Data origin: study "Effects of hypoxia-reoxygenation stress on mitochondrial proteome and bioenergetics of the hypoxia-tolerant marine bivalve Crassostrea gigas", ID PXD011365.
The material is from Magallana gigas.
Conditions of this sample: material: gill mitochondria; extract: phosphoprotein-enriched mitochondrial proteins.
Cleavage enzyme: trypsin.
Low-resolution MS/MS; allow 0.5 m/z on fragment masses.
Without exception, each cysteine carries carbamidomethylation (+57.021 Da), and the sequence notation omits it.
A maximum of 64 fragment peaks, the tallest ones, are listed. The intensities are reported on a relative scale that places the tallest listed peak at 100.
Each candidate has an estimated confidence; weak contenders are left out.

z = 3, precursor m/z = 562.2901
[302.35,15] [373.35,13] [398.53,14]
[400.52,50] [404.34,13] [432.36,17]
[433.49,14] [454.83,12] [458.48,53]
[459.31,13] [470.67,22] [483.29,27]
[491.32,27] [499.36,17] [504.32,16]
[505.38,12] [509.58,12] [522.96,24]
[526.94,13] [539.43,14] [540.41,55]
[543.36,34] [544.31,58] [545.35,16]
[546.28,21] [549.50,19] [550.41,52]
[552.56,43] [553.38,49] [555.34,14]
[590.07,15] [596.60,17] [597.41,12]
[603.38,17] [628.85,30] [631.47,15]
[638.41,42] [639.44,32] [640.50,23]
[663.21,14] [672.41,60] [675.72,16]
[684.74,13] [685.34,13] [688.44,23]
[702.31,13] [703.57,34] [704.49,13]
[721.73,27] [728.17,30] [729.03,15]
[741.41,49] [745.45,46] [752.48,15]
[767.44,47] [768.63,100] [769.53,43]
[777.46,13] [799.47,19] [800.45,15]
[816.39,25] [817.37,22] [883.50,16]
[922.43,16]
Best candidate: EIVSFGSGYGGNSLLGK
Est. probability: 99%
Other possibilities: n/a
Modified residues: none | Share of listed intensity explained: 21% | Bonds covered: 10 of 16 | Stretches of unproven order: E1-V3, S4-F5, N12-L14, G16-K17
Ion assignments:
631.47  y6
688.44  y7
745.45  y8
373.35  y8^2
454.83  y9^2
483.29  y10^2
526.94  y11^2
555.34  y12^2
672.41  y14^2
777.46  b8
470.67  b9^2
684.74  b14^2
741.41  b15^2
702.31  b7-H2O
499.36  b10^2 or y5-H2O